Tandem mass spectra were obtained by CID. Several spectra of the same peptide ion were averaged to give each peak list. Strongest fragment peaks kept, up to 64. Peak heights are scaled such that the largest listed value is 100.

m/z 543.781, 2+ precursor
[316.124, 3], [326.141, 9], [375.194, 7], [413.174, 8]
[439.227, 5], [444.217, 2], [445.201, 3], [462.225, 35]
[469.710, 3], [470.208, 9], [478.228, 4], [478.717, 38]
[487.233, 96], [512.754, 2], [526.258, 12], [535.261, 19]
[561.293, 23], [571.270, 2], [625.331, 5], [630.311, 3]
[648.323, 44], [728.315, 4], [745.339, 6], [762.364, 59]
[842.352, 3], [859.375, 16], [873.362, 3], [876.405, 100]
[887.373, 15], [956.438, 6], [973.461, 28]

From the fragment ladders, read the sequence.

Precursor at m/z 543.781 and 2+, hence neutral mass 1085.547 Da.

y ladder (C-terminus first), start = water + proton (19.018):
y ion 375.194: +356.176 = a gap (residues unknown)
y ion 462.225: +87.031 = S
y ion 561.293: +99.068 = V
y ion 648.323: +87.030 = S
y ion 762.364: +114.041 = N
y ion 876.405: +114.041 = N
y ion 973.461: +97.056 = P
The whole peptide (MH+) lies 113.09 above the last y ion, matching L/I

We read the b series from the N-terminus, starting from a proton (1.007):
b ion 439.227: +438.220 = a gap (residues unknown)
b ion 526.258: +87.031 = S
b ion 625.331: +99.073 = V

Together the steps give LPNNSVS<356.176>, with each open stretch written as its mass. I and L are not distinguished.

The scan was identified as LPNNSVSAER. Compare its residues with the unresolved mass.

- AER: calculated 356.181, observed 356.176
Whole peptide: calculated 1085.547 Da, measured 1085.547.

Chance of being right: 0.99
Fragment matches: 316.124 (NNS internal); 326.141 (PNN internal); 375.194 (y3); 413.174 (PNNS internal); 439.227 (b4); 444.217 (y4-H2O); 445.201 (y4-NH3); 462.225 (y4); 478.228 (y9-H2O 2+); 478.717 (y9-NH3 2+); 487.233 (y9 2+); 526.258 (b5); 535.261 (p-NH3 2+); 561.293 (y5); 625.331 (b6); 630.311 (y6-H2O); 648.323 (y6); 745.339 (y7-NH3); 762.364 (y7); 859.375 (y8-NH3); 876.405 (y8); 956.438 (y9-NH3); 973.461 (y9)